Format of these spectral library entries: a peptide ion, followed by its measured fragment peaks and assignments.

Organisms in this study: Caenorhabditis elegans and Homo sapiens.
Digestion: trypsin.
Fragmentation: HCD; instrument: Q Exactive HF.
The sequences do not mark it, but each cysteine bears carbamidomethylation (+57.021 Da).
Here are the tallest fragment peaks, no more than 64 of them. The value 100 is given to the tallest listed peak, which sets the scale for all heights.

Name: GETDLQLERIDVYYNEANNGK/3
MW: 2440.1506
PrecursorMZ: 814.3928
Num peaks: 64
187.072 100 b(2)+
201.123 28 DL-CO internal
204.135 33 y(2)+
214.155 19 LQ-CO internal
217.082 26 TD internal
229.118 17 DL internal
242.150 43 LQ internal
244.093 18 NE internal
249.160 65
260.197 16
270.109 14 b(3)-H2O+
277.155 36
288.119 19 b(3)+
299.139 21
301.151 21 y(3)-NH3+
315.130 23 NEA internal
318.178 45 y(3)+
355.234 15 LQL internal
385.135 19 b(4)-H2O+
385.218 14 RID internal
398.167 14
403.146 26 b(4)+
405.213 71
415.194 23 y(4)-NH3+
432.220 49 y(4)+
486.233 15 y(5)-NH3+
503.257 57 y(5)+
514.263 18 ERID internal
516.230 18 b(5)+
518.299 19
627.350 26
632.300 32 y(6)+
638.402 17
667.381 14
667.875 24
729.322 20 y(7)-NH3+
738.344 27
746.345 63 y(7)+
755.410 33
778.382 15 y(13)++
842.901 16 y(14)++
851.427 30
868.495 17
892.383 15 y(8)-NH3+
896.483 15
899.445 36 y(15)++
909.407 61 y(8)+
954.959 19 y(16)-NH3++
963.470 35 y(16)++
964.494 24
983.518 16
997.534 60
1020.018 18 y(17)++
1072.469 37 y(9)+
1077.537 17 y(18)++
1084.567 23
1110.619 56
1128.558 23
1171.541 16 y(10)+
1183.621 13
1223.704 30
1270.630 52 b(11)+
1351.743 14
1369.694 26 b(12)+
Estimated confidence: firm, 99%

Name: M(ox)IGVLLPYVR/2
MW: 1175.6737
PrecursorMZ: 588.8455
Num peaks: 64
84.045 4
84.081 10
86.097 100 Imm-L/I
87.056 3
102.055 5
110.072 18
120.081 8
129.066 5
129.103 16
130.086 15
131.081 4
136.076 3 Imm-Y
147.113 29
159.077 4
169.134 8
175.119 5 y(1)+
183.113 5
187.145 7
197.129 24 b(2)-CH4SO+
199.181 7
201.087 3
215.139 15
225.124 3
228.134 6
230.077 3
233.132 19 a(2)+
237.135 3
243.134 10
251.151 10
254.150 7 b(3)-CH4SO+
260.197 11
261.127 8 b(2)+
272.160 4
318.148 5 b(3)+
338.208 4
343.160 4
346.223 3
350.219 7
352.161 5
364.235 4
373.281 7
465.245 6
466.203 6
476.285 5
510.342 12
517.283 3 y(4)-NH3+
534.306 7 y(4)+
551.295 3
562.261 3
567.280 5
579.288 11
609.409 9
647.388 4 y(5)+
675.346 3
692.374 8
724.436 8
760.474 7 y(6)+
803.407 6
805.457 3
821.457 4
838.480 15
849.448 3
916.565 14 y(8)+
951.565 6
Estimated confidence: firm, 99%